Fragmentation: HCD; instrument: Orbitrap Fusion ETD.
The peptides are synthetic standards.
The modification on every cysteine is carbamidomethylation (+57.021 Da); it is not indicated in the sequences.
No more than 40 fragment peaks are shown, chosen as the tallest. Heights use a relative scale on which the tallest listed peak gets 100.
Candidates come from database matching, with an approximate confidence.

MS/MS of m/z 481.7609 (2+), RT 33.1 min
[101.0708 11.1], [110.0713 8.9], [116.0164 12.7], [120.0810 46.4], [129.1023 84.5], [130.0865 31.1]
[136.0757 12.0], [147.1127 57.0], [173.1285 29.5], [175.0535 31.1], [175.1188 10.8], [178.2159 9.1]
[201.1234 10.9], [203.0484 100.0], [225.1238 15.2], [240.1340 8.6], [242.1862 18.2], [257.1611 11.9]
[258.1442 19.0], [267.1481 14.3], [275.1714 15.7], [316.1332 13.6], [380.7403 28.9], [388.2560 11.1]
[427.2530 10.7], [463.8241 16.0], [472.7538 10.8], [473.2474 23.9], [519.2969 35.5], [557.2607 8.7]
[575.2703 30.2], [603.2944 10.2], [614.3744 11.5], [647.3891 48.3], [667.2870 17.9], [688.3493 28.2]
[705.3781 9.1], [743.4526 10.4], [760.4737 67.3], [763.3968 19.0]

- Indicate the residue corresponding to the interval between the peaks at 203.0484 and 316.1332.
  The residue matching the gap of 113.0848 is leucine or isoleucine (L/I), residue mass 113.0841.

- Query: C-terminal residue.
  K, that is, lysine.

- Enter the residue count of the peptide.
  Peptide length = 7 residues.

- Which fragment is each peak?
  147.11: y1 +K
275.17: y2 +Q
388.26: y3 +L
519.30: y4 +M
647.39: y5 +K
760.47: y6 +L
380.74: y6++
203.05: b1 +[Acetyl]-C
316.13: b2 +L
575.27: b4 +KM
688.35: b5 +L
129.10: y1-H2O
130.09: y1-NH3
257.16: y2-H2O
258.14: y2-NH3
743.45: y6-NH3
557.26: b4-H2O
175.05: a1
472.75: parent-H2O++
473.25: parent-NH3++
242.19: int. LK
101.07: Imm-Q

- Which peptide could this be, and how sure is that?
  1. [Acetyl]-CLKMLQK (90%)